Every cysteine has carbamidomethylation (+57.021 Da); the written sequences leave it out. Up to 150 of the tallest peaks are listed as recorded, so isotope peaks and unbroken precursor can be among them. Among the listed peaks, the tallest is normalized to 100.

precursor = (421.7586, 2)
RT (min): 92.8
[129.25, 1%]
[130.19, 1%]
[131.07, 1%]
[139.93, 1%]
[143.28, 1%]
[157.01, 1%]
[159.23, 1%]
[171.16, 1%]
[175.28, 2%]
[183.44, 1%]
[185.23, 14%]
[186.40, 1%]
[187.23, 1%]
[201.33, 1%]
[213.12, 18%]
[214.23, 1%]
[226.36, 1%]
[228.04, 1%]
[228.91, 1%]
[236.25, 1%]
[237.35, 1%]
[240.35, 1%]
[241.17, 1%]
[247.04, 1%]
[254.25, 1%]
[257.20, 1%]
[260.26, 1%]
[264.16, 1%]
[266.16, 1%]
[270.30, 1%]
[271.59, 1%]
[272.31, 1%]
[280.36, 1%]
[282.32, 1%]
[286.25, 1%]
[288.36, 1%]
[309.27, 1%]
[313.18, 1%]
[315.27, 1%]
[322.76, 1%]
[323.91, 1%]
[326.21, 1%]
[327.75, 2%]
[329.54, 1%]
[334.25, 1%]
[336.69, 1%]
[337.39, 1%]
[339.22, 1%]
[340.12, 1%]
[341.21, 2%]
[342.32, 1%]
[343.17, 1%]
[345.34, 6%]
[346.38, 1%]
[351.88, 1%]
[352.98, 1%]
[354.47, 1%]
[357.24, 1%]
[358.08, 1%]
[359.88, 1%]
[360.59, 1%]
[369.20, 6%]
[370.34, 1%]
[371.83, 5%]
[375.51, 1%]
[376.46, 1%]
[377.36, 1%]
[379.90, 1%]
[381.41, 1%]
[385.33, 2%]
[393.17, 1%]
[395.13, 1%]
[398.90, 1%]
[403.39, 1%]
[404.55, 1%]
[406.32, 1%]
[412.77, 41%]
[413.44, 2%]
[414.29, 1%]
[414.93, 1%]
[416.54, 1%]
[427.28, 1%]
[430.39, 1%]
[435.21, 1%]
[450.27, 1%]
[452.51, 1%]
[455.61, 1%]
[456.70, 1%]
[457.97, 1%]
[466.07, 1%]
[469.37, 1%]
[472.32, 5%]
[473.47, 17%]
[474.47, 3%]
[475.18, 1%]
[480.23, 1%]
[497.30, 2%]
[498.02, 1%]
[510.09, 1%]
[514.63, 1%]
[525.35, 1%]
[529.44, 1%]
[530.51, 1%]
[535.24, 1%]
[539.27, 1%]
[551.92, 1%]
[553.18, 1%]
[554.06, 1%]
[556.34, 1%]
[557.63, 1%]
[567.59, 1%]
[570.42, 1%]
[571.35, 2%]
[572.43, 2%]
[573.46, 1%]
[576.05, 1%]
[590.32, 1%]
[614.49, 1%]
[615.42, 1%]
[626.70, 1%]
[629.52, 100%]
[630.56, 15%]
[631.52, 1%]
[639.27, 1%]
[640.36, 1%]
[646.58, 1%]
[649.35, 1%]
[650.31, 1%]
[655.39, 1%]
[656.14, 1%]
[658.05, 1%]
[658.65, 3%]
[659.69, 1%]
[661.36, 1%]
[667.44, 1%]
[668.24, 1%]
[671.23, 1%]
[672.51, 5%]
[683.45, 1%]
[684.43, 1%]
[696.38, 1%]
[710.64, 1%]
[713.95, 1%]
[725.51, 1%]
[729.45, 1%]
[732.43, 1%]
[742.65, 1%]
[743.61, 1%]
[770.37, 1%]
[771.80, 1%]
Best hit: VIGVQ(deam)GLR [80%]; alternatively VIGVQGLR as its M+1 isotope [5%]
Peak labels (top candidate):
345.34  y3
213.12  b2
369.20  b4
185.23  a2
412.77  p-18^2
370.34  b4 13C

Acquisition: Species sampled: Verticillium longisporum. The protease used was trypsin. Spectra from LTQ Orbitrap Velos, fragmentation method CID. MS2 resolution: low (0.5 m/z tolerance).